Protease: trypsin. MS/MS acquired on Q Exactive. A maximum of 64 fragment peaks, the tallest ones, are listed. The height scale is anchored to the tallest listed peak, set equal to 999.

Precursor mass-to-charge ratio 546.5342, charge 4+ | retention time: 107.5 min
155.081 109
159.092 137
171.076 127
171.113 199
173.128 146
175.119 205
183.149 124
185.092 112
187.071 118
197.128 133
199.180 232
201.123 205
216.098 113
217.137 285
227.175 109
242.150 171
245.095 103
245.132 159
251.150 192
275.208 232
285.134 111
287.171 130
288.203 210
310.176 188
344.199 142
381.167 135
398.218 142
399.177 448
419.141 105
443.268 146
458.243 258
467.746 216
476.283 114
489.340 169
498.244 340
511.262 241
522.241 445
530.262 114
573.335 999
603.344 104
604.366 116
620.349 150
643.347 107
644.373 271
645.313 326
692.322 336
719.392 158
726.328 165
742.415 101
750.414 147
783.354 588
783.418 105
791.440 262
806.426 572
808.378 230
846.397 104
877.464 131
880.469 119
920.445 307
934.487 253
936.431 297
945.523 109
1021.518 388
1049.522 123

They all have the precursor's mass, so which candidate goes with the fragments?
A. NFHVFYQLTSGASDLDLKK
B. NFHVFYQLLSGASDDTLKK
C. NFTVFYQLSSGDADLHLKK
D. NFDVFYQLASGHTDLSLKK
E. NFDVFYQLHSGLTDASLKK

(B)
A count of matched b and y ions gives 7 for A, 16 for B, 1 for C, 1 for D and 1 for E.

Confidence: firm
Annotation: 216.10 is int. SGA, 245.10 is b2-NH3, 275.21 is y2, 381.17 is b3-H2O, 399.18 is b3, 419.14 is int. SDDT, 467.75 is y9++, 489.34 is y4, 498.24 is b4, 511.26 is y10++, 604.37 is y5, 645.31 is b5, 719.39 is y6, 806.43 is y7, 808.38 is b6, 877.46 is y8, 934.49 is y9, 936.43 is b7, 1021.52 is y10, 1049.52 is b8